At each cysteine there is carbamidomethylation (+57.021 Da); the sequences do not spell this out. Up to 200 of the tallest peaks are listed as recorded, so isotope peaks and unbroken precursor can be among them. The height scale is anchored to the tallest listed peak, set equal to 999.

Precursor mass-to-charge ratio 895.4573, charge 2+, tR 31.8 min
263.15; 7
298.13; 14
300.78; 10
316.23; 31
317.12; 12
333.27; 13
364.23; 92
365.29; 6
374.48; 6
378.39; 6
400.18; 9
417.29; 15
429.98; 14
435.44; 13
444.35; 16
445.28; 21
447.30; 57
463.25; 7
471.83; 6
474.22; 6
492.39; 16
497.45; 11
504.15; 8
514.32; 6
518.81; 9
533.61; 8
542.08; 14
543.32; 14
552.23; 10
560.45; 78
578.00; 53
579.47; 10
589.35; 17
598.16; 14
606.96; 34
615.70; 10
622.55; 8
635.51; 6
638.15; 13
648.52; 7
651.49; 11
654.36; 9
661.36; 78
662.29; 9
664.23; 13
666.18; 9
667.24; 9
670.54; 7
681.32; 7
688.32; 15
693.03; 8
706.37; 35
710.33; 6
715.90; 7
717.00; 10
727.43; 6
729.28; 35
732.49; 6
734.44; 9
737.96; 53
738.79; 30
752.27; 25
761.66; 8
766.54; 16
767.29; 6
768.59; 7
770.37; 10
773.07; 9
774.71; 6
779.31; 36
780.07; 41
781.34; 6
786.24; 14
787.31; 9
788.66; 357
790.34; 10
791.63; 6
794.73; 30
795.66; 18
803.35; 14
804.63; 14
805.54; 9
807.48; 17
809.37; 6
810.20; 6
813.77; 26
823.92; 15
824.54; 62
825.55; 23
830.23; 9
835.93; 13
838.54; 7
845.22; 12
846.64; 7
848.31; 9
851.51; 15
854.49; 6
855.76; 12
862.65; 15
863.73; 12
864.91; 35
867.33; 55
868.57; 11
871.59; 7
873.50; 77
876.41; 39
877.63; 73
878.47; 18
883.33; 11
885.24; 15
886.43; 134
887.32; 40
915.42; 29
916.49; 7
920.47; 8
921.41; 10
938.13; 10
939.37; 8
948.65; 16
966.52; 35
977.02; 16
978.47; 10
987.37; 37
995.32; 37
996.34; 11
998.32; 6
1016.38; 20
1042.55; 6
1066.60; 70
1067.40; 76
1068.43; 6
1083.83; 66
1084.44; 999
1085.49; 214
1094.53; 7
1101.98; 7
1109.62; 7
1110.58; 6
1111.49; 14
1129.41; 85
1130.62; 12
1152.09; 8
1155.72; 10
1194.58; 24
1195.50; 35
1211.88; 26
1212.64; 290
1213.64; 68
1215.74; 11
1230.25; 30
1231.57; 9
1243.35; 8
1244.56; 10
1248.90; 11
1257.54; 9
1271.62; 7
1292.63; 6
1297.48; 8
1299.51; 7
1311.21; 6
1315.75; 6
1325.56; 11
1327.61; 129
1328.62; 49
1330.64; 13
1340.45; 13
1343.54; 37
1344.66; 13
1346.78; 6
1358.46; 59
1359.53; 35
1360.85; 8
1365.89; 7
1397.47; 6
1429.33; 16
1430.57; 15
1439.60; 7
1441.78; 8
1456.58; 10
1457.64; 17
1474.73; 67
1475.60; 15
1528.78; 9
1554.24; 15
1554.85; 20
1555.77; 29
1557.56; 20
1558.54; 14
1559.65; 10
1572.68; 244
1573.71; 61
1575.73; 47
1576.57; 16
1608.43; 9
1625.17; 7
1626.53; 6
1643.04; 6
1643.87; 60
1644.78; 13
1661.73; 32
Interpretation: TITFDKPYYTLNDAK
How sure: very strong, 99%
Alternative assignments: -
Formula: C83H124N18O26
Error: +3.7 ppm
Share of listed intensity explained: 55%
Cleavages seen: 11 of 14
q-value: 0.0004
Specificity: one end was not made by the enzyme
Peak assignments:
* 1084.44 = y_9
* 788.66 = y_13++
* 1212.64 = y_10
* 1572.68 = b_13
* 1085.49 = y_9 isotope
* 886.43 = p-H2O++
* 1327.61 = y_11
* 1129.41 = b_9
* 661.36 = y_6
* 1066.60 = y_9-H2O
* 1474.73 = y_12
* 824.54 = y_7
* 1573.71 = b_13 isotope
* 1643.87 = b_14
* 447.30 = y_4
* 737.96 = y_12++
* 1328.62 = y_11 isotope
* 1575.73 = y_13
* 1343.54 = b_11
* 987.37 = y_8
* 706.37 = b_6
* 966.52 = b_8
* 1555.77 = b_13-NH3
* 1194.58 = y_10-H2O
* 825.55 = y_7 isotope
* 445.28 = b_4-H2O
* 1576.57 = y_13 isotope
* 1475.60 = y_12 isotope
* 1344.66 = b_11 isotope
* 1644.78 = b_14 isotope
* 662.29 = y_6 isotope

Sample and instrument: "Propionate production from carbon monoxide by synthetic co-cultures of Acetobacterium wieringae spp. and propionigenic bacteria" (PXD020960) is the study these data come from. Species in the dataset: Acetobacterium wieringae and Anaerotignum neopropionicum DSM 3847. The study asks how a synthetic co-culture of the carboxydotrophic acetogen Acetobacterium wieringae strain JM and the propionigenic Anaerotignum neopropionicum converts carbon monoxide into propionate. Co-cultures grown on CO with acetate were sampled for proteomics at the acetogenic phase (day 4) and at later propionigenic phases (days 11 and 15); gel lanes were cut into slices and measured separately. Experimental condition: strain: Acetobacterium wieringae strain JM + Anaerotignum neopropionicum DSM 3847; material: cell pellet; treatment: carbon monoxide with 20 mM acetate; medium: basal medium with 1 mM formate, 0.1 g/L yeast extract, 20 mM acetate, CO/N2/CO2 (50:30:20) headspace; time: day 15; extract: SDS lysate, in-gel trypsin digest; fraction: gel slice 3. The peptides result from digestion with trypsin. Acquisition: CID on LTQ Orbitrap. Fragment masses are of low resolution, good to about 0.5 m/z.